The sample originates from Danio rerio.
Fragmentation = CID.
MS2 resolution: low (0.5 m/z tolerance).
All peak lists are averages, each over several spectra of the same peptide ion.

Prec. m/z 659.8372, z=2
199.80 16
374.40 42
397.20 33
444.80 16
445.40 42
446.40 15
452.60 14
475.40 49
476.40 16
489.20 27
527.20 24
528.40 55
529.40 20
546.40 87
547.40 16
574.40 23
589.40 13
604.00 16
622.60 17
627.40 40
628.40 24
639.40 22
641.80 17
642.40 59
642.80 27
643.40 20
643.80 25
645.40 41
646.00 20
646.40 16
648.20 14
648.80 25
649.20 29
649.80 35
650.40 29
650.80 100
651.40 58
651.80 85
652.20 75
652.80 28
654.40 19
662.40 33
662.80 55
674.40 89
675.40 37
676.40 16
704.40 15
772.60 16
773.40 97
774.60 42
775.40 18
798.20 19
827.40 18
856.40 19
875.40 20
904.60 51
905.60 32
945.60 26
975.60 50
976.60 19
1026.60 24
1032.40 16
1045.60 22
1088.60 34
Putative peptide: EDVAMVQTAVQK - near certain
Molecular formula: C55H95N15O20S
Monoisotopic mass: 1317.6599 Da
Explained intensity: 41%
Bonds covered: 6 of 11
Fragment ions:
374.40: y3
445.40: y4
546.40: y5
674.40: y6
904.60: y8
975.60: y9
645.40: b6
945.60: b9
397.20: b4-H2O
627.40: b6-H2O
856.40: b8-H2O
1026.60: b10-H2O
773.40: b7 or y7
650.80: precursor-H2O++
446.40: y4 isotope
547.40: y5 isotope
675.40: y6 isotope
905.60: y8 isotope
976.60: y9 isotope